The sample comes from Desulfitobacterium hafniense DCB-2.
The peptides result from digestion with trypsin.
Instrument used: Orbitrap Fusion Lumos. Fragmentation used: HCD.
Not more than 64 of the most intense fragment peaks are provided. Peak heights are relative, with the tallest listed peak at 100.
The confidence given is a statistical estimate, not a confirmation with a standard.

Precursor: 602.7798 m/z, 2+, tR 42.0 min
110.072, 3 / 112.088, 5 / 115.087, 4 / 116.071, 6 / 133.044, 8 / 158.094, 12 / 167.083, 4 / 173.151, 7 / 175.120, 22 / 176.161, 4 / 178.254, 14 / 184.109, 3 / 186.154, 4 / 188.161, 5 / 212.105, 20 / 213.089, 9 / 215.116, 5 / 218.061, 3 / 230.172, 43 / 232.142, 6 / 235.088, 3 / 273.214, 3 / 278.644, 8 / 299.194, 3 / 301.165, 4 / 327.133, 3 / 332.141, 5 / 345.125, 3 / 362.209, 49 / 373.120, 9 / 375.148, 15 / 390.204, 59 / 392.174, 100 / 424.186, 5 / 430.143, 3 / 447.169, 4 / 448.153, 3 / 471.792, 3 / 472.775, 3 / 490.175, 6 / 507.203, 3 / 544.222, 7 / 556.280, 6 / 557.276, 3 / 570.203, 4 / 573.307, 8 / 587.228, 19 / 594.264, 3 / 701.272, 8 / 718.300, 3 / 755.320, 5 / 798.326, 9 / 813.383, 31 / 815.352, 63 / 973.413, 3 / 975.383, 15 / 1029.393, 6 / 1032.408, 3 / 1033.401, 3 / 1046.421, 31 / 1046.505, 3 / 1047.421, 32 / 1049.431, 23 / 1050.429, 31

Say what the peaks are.
112.088 = imm. R-NH3, 133.044 = imm. C(cam), 158.094 = y1-NH3, 175.120 = y1, 184.109 = int. PN-CO, 212.105 = int. PN, 213.089 = int. PD, 215.116 = y2-NH3, 218.061 = int. C[+57.0215]G, 230.172 = tag ion, 232.142 = y2, 327.133 = int. NPD, 362.209 = a1, 373.120 = int. PDC[+57.0215], 375.148 = y3-NH3, 390.204 = b1, 392.174 = y3, 424.186 = int. PNPD, 430.143 = int. PDC[+57.0215]G, 490.175 = y4-NH3, 507.203 = y4, 573.307 = a3, 587.228 = y5-NH3, 594.264 = p-NH3 2+, 701.272 = y6-NH3, 718.300 = y6, 798.326 = y7-NH3, 813.383 = b5, 815.352 = y7, 973.413 = b6

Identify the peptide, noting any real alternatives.
[+229.1629]-C[+57.0215]PNPDC[+57.0215]GR (prob. 99%)

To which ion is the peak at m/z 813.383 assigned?
It is b5 at m/z 813.383: the first 5 residues (CPNPD), charge 1+.